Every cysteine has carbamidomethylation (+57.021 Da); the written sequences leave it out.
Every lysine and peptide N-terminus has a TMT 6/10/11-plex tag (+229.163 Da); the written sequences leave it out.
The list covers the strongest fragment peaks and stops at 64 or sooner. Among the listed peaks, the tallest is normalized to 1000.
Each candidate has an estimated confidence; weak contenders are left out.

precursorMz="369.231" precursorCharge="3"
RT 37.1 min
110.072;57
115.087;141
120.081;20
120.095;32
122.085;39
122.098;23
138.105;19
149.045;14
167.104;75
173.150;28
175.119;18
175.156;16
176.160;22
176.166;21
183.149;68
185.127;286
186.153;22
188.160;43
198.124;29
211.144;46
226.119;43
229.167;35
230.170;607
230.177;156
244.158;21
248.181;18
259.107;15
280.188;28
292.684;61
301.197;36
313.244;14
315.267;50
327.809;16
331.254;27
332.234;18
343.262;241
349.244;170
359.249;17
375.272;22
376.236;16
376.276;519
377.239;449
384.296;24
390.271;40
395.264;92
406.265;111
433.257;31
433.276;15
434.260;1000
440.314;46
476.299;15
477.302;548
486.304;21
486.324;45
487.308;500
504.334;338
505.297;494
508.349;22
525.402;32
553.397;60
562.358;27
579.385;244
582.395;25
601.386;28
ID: AFGPAGK (medium)
Precursor neutral mass: 1104.671 Da
Fragment ions:
120.081	imm. F
226.119	internal GPA
230.170	intact tag
244.158	y3-NH3²⁺
292.684	y4-NH3²⁺
301.197	y4²⁺
359.249	y1-NH3
376.276	y1
477.302	a3
486.324	y3-H2O
487.308	y3-NH3
504.334	y3
505.297	b3
601.386	y4

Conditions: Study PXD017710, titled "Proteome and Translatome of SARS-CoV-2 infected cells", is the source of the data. The origin of the sample is Homo sapiens. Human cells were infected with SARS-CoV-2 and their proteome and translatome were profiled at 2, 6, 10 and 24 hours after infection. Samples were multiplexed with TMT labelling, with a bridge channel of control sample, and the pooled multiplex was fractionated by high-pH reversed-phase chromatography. The sample: run type: fraction series; material: cells; fraction: 7. The proteins were cleaved with trypsin. Precursors were fragmented using HCD; instrument: Q Exactive HF.